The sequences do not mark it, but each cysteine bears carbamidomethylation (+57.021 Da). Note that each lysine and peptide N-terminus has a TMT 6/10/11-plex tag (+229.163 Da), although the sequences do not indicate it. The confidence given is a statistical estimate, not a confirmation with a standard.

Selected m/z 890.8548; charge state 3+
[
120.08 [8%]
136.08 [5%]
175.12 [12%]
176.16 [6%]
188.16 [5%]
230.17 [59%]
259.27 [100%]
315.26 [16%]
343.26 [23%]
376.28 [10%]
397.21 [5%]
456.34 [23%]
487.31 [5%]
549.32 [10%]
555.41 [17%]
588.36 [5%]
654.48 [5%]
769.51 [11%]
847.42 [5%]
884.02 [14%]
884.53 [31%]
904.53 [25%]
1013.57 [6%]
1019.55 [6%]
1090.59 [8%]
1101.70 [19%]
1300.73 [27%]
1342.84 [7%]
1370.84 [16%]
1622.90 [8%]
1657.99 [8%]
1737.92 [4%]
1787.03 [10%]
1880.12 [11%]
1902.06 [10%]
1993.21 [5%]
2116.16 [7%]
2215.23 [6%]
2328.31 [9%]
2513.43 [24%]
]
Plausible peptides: {"ILVVDDEKPIADILEFNLR": "99%"}
Mods: only the fixed ones; Precursor error: +0.6 ppm; Matched intensity: 67%; Bonds covered: 15 of 18; Protein: Transcriptional regulatory protein WalR (walR, P37478); Neutral mass: 2669.543 Da; Residues the ladder does not order: P9-I10, F16-L18
Identified fragments: 175.12 y1, 549.32 y4, 904.53 y7, 1019.55 y8, 1090.59 y9, 1300.73 y11, 1657.99 y12, 1787.03 y13, 1902.06 y14, 2116.16 y16, 2215.23 y17, 2328.31 y18, 343.26 b1, 456.34 b2, 555.41 b3, 654.48 b4, 769.51 b5, 884.53 b6, 1013.57 b7, 1370.84 b8, 884.02 b12^2+, 1880.12 b13, 1993.21 b14, 315.26 a1, 1342.84 a8, 397.21 int(PIAD), 487.31 int(EK), 120.08 imm. F, 230.17 whole tag

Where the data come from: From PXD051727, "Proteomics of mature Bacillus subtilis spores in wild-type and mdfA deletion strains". Sample species: Bacillus subtilis PY79. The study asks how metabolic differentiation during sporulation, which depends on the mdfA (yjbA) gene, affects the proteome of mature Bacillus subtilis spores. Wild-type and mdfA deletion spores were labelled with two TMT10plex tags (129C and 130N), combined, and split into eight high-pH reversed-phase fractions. Experimental condition: strain: PY79; material: mature spores; extract: high pH reversed-phase peptide fraction; fraction: 4. Digestion of the proteins employed trypsin. MS instrument: Orbitrap Fusion.